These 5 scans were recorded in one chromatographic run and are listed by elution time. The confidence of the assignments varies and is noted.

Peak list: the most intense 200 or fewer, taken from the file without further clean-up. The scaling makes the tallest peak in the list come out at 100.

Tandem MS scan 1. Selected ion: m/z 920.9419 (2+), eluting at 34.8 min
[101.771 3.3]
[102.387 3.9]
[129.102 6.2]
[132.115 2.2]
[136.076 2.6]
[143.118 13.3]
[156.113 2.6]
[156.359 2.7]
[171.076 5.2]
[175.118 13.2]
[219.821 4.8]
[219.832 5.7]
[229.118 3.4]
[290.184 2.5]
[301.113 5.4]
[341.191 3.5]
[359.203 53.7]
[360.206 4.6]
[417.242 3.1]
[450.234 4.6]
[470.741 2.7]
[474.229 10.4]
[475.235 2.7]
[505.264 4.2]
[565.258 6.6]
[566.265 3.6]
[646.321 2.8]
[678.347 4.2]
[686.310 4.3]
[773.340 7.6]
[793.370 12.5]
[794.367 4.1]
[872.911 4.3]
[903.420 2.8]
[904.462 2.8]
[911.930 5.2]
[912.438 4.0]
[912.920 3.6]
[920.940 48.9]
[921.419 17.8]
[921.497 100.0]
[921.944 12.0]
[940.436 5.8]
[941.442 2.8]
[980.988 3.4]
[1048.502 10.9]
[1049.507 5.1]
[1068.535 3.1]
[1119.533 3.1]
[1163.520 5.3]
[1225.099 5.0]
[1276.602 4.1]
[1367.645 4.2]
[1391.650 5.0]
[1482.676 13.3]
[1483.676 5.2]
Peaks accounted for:
y3+ 359.20
parent++ 920.94
b13+ 1482.68
y1+ 175.12
b7+ 793.37
y9+ 1048.50
y4+ 474.23
y7+ 773.34
b5+ 565.26
b8+ 940.44
y10+ 1163.52
b13+ iso1 1483.68
parent-H2O++ 911.93
y9+ iso1 1049.51
y12+ 1391.65
y3+ iso1 360.21
b4+ 450.23
y6+ 686.31
b6+ 678.35
b12+ 1367.65
b7+ iso1 794.37
y11+ 1276.60
a8+ 912.44
b5+ iso1 566.27
y3-H2O+ 341.19
internal DL 229.12
b9+ 1068.54
b8+ iso1 941.44
y4+ iso1 475.24
immonium Y 136.08
Likeliest peptide: SGK[+14.0157]YDLDFKSPDDPSR
Match confidence: 0.85
Other candidates: -
Backbone bonds with an ion: 10 of 15; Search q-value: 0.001

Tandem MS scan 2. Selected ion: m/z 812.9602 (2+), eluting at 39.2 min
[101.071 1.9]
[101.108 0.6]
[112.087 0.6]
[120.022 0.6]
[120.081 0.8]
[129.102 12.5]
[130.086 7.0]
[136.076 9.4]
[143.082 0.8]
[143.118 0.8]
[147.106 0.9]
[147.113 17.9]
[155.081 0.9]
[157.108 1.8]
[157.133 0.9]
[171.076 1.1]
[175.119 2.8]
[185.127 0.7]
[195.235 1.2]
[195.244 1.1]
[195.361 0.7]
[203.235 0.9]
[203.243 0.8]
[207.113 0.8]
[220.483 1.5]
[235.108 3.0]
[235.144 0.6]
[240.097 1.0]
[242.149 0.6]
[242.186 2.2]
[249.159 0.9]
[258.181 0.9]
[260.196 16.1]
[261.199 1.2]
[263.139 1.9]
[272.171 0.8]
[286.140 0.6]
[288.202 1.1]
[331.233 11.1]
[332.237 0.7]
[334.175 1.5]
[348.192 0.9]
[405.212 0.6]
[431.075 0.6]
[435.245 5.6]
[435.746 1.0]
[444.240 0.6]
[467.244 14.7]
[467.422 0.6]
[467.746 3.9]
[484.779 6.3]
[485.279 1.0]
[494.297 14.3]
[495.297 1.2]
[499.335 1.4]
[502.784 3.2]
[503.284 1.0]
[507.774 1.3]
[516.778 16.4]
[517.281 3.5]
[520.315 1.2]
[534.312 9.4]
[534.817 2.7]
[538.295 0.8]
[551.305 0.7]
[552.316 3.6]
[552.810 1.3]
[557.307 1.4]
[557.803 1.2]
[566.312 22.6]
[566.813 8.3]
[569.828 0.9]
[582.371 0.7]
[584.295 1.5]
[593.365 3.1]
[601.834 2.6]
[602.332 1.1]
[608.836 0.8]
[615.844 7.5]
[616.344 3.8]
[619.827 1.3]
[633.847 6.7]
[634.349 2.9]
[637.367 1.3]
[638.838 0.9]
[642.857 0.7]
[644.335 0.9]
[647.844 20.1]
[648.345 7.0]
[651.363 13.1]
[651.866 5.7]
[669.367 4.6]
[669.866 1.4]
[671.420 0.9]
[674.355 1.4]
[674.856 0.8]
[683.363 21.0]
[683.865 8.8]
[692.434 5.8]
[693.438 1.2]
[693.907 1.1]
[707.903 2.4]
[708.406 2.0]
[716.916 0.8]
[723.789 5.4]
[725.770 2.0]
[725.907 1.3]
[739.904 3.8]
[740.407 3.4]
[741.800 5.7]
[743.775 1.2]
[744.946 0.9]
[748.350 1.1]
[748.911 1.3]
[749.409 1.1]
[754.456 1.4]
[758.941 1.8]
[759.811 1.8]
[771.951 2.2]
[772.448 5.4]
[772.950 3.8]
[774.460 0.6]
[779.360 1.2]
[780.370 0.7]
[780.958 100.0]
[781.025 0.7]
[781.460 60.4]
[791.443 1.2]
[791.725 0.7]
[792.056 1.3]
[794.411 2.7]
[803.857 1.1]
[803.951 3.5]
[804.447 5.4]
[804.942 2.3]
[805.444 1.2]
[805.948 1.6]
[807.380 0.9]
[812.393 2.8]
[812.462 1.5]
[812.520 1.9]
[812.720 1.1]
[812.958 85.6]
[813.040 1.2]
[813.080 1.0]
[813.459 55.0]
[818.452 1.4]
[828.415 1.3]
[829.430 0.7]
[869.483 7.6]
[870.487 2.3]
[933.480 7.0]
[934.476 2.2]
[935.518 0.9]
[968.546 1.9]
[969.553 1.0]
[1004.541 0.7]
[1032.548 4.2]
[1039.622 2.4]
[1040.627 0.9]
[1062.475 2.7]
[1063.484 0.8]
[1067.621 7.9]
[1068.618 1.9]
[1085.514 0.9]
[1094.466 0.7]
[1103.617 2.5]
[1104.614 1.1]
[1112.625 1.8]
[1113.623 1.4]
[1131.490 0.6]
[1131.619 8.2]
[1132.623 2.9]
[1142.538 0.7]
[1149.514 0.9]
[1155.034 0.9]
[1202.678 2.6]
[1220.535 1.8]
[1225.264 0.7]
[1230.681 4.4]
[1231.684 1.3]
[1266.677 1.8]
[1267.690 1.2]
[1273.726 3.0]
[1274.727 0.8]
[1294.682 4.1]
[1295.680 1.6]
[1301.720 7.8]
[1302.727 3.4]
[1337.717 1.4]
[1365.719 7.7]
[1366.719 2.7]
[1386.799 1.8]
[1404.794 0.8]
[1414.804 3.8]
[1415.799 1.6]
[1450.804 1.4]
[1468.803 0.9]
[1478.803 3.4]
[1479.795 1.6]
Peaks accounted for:
parent-CH4SO++ 780.96
parent++ 812.96
parent-CH4SO++ iso1 781.46
parent++ iso1 813.46
b10++ 566.31
b12++ 683.36
b11++ 647.84
y1+ 147.11
b9++ 516.78
y2+ 260.20
b8++ 467.24
y4+ 494.30
y1-H2O+ 129.10
y3+ 331.23
immonium Y 136.08
b12++ iso1 683.87
b10++ iso1 566.81
b10+ 1131.62
b10-CH4SO+ 1067.62
b12-CH4SO+ 1301.72
b12+ 1365.72
b8-CH4SO+ 869.48
b11++ iso1 648.35
y1-NH3+ 130.09
b8+ 933.48
y6+ 692.43
parent-NH3++ 804.45
b11-CH4SO+ 1230.68
b9+ 1032.55
b11+ 1294.68
b8++ iso1 467.75
b13-CH4SO+ 1414.80
b13++ 739.90
b9++ iso1 517.28
parent-H2O++ 803.95
b12-CH4SO+ iso1 1302.73
b13++ iso1 740.41
b13+ 1478.80
y5+ 593.37
internal YA 235.11
b10+ iso1 1132.62
b12+ iso1 1366.72
a10+ 1103.62
b8-CH4SO+ iso1 870.49
parent-NH3++ iso1 804.94
b8+ iso1 934.48
y2-H2O+ 242.19
b9-CH4SO+ 968.55
b10-CH4SO+ iso1 1068.62
internal VY 263.14
a11+ 1266.68
b13-CH4SO+ iso1 1415.80
b11+ iso1 1295.68
parent-NH3++ iso3 805.95
b13+ iso1 1479.80
internal VYA 334.18
b7+ 818.45
b7-CH4SO+ 754.46
a12+ 1337.72
y13-H2O+ 1450.80
b10-H2O++ 557.31
b4+ 499.34
b12-H2O++ 674.36
y13-H2O++ 725.91
b9-H2O++ 507.77
b11-CH4SO+ iso1 1231.68
y2+ iso1 261.20
parent-NH3++ iso2 805.44
y4+ iso1 495.30
y6+ iso1 693.44
a11+ iso1 1267.69
a10+ iso1 1104.61
b9-CH4SO+ iso1 969.55
b6+ 671.42
b11-H2O++ 638.84
y13+ 1468.80
internal YAL 348.19
internal AL-CO 157.13
b12-H2O++ iso1 674.86
internal YA-CO 207.11
b5-H2O+ 582.37
y3+ iso1 332.24
internal AL 185.13
immonium R-NH3 112.09
immonium K 101.11
internal VY-CO 235.14
Likeliest peptide: RK[+14.0157]TVTAM[+15.9949]DVVYALK
Match confidence: 0.85
Other candidates: -
Backbone bonds with an ion: 10 of 13; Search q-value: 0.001

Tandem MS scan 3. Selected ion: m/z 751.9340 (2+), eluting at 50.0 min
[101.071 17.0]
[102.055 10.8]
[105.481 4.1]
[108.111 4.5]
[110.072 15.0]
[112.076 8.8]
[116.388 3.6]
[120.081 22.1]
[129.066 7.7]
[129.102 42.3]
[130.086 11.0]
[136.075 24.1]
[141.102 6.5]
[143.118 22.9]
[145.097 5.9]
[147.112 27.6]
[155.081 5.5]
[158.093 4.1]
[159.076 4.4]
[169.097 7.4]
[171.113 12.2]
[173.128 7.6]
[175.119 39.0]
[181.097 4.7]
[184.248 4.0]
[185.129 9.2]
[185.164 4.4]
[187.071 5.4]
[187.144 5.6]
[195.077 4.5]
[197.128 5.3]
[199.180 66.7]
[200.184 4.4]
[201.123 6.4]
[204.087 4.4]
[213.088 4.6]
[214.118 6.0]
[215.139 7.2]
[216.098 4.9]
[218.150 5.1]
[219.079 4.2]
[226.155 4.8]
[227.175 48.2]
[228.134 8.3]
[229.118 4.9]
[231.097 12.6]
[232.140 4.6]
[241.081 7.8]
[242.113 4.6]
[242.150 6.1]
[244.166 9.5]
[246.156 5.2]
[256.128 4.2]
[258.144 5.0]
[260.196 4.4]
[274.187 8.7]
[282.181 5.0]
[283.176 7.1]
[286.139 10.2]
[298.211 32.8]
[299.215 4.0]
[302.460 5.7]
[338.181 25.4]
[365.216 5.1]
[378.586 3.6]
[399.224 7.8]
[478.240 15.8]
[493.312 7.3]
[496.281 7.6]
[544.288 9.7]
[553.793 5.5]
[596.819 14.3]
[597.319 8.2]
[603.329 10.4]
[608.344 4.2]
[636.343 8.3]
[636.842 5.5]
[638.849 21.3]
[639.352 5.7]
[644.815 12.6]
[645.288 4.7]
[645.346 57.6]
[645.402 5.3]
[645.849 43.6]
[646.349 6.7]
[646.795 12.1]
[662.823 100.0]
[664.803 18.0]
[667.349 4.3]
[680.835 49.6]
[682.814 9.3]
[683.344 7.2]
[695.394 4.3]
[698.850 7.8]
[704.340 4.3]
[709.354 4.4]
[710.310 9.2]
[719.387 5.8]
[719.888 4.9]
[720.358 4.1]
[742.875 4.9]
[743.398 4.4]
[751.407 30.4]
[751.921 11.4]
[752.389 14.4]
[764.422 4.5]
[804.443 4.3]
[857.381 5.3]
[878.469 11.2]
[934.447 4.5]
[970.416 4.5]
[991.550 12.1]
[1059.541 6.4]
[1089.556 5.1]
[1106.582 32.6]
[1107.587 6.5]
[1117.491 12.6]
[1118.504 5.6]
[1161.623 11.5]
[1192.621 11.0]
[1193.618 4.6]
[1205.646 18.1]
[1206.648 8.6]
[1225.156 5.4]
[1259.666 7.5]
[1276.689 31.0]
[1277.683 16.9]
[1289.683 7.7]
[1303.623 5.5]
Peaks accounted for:
a2+ 199.18
b2+ 227.18
y1-H2O+ 129.10
b3+ 298.21
y9+ 1106.58
y11+ 1276.69
y1+ 147.11
immonium F 120.08
y11++ 638.85
y10+ 1205.65
y11+ iso1 1277.68
y8+ 991.55
y7+ 878.47
y1-NH3+ 130.09
y10++ 603.33
internal AVD 286.14
y10+ iso1 1206.65
internal IAVD 399.22
y8++ 496.28
y11-NH3+ 1259.67
y4+ 493.31
y9+ iso1 1107.59
y2-NH3+ 201.12
y11++ iso1 639.35
y9++ 553.79
y2+ 218.15
y3+ 365.22
y9-NH3+ 1089.56
y6+ 764.42
a2+ iso1 200.18
y12++ 695.39
y5+ 608.34
b3+ iso1 299.22
Likeliest peptide: IIAVDINK[+27.9949]DKFAK
Match confidence: 0.75
Other candidates: IIAVDINKDK[+27.9949]FAK (prob. 0.10)
Localization is not certain.

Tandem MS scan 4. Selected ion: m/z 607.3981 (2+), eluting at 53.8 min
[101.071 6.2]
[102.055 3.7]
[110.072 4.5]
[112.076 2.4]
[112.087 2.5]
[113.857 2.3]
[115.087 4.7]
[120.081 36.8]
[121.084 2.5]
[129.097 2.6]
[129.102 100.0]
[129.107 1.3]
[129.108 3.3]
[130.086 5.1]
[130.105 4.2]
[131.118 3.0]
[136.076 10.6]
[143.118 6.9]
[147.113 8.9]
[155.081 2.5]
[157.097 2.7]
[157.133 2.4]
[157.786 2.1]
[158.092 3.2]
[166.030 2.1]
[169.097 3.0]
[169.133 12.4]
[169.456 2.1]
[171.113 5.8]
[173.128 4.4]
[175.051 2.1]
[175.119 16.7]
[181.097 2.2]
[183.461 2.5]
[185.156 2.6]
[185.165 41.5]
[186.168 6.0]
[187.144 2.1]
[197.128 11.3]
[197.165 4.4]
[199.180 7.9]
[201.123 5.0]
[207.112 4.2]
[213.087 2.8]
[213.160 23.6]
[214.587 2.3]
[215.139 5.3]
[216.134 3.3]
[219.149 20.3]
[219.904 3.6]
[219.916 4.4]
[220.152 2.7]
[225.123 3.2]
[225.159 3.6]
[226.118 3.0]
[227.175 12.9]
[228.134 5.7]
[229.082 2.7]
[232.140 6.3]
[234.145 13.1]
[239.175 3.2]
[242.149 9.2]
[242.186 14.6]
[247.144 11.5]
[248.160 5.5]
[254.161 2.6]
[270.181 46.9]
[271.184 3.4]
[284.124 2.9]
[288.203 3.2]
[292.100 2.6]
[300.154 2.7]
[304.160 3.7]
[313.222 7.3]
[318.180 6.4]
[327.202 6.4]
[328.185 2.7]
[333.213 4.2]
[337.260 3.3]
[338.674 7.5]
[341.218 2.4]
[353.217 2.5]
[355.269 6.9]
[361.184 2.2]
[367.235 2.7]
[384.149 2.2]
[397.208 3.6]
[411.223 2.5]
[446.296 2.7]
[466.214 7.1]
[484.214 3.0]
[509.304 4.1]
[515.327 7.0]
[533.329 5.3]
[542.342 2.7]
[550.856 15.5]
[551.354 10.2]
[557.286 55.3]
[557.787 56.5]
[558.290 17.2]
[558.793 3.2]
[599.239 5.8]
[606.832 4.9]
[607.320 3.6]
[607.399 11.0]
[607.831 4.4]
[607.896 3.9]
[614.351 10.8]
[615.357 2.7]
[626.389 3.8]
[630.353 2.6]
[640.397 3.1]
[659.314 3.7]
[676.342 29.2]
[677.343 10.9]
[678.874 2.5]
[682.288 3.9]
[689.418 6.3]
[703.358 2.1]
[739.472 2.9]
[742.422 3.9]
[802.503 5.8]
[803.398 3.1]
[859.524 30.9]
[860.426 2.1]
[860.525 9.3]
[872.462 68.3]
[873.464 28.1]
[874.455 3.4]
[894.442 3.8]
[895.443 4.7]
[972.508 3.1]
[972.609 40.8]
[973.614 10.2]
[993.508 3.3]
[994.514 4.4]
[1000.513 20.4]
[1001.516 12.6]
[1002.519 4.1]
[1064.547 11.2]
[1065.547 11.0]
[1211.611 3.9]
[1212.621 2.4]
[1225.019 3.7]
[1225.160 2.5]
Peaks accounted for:
y1-H2O+ 129.10
y9+ 972.61
y8+ 859.52
y10++ 550.86
b2+ 242.19
y2+ 234.15
parent++ 607.40
y9+ iso1 973.61
y10++ iso1 551.35
y8+ iso1 860.53
y1+ 147.11
b3+ 355.27
y6+ 689.42
y7+ 802.50
y5+ 533.33
y1-NH3+ 130.09
y3+ 333.21
parent++ iso1 607.90
b2-NH3+ 225.16
b3-H2O+ 337.26
y2-H2O+ 216.13
y4+ 446.30
y10-NH3++ 542.34
Likeliest peptide: IKLGLK[+27.9949]SLVSK
Match confidence: 0.65
Other candidates: IKLGIK[+27.9949]SLVSK (prob. 0.25)
The sequence fits with Ile and with Leu.

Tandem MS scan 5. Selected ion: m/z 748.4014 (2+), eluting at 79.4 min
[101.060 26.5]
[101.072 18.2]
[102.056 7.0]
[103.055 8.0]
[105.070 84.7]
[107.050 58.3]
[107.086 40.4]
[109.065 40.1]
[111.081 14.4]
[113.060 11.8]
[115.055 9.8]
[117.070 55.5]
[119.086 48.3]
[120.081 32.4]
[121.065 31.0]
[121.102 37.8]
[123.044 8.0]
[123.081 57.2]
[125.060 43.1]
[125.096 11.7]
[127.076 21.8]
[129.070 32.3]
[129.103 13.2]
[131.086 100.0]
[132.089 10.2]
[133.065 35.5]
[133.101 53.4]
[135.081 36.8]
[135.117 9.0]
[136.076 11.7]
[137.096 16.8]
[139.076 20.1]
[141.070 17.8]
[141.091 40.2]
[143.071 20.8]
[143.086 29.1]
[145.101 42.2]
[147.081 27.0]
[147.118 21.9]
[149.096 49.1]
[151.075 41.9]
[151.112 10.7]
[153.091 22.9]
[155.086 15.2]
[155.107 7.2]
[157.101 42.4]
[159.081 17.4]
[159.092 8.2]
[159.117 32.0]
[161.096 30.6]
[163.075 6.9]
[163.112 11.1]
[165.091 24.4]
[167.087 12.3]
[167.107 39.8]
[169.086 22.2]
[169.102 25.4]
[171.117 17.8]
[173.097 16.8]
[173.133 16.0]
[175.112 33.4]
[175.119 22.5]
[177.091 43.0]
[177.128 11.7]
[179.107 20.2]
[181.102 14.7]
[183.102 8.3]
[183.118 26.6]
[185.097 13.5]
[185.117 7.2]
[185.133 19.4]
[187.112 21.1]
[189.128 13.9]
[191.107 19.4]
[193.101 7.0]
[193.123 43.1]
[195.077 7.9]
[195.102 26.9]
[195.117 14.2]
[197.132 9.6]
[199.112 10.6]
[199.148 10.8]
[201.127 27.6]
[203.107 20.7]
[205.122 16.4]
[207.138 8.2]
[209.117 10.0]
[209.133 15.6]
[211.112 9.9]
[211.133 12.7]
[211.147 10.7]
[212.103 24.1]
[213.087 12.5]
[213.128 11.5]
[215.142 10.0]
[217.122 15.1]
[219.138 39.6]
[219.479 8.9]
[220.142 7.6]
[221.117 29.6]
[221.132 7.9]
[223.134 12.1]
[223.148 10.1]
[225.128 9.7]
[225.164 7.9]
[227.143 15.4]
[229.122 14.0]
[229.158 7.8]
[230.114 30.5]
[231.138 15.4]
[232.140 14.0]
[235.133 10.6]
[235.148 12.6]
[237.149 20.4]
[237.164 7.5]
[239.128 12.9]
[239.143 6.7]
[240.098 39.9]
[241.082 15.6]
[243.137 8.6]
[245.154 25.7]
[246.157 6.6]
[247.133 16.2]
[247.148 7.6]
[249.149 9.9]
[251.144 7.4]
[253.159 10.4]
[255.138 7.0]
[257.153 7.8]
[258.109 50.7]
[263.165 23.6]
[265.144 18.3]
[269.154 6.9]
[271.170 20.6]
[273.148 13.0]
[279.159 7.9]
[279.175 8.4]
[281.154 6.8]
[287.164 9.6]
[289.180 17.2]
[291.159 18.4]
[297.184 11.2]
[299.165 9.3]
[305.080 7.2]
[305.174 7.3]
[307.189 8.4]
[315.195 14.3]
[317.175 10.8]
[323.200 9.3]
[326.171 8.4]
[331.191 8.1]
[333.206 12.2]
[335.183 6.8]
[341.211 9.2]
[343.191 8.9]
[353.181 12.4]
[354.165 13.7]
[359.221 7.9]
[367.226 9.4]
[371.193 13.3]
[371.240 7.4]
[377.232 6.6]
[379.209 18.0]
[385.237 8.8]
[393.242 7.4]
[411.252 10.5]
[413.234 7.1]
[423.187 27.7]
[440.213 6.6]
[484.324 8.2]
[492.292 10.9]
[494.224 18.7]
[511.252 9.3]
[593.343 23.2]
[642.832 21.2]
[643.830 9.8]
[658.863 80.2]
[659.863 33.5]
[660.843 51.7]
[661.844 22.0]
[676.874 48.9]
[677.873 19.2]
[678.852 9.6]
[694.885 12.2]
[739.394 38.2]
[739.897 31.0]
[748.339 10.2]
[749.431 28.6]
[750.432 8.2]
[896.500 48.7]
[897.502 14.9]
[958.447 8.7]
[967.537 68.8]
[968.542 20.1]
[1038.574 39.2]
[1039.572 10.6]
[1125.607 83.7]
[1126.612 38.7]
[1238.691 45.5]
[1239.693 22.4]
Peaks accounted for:
y10+ 1125.61
y8+ 967.54
b2+ 258.11
y7+ 896.50
y11+ 1238.69
b2-H2O+ 240.10
y9+ 1038.57
y10+ iso1 1126.61
parent-H2O++ 739.39
immonium F 120.08
parent-H2O++ iso1 739.90
a2+ 230.11
y5+ 593.34
y1+ 175.12
y11+ iso1 1239.69
y8+ iso1 968.54
a1+ 101.07
y3+ 379.21
b2-NH3+ 241.08
y7+ iso1 897.50
b3-NH3+ 354.17
b3+ 371.19
b3-H2O+ 353.18
y4+ 492.29
y9+ iso1 1039.57
b5-H2O+ 511.25
immonium E 102.06
b4-H2O+ 440.21
Likeliest peptide: QEISAAFK[+27.9949]TLFGR
Match confidence: 0.90
Other candidates: -
Backbone bonds with an ion: 9 of 12; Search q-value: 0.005

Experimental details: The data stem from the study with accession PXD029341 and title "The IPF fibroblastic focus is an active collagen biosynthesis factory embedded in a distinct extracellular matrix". The biological source of the sample is Homo sapiens. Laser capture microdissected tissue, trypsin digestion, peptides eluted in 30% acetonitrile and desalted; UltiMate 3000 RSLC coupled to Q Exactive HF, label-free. Recorded for this sample: material: lung tissue, laser capture microdissected; clinical group: non-fibrotic control. Proteins were subjected to digestion with trypsin. Instrument used: Q Exactive HF. Fragmentation used: HCD.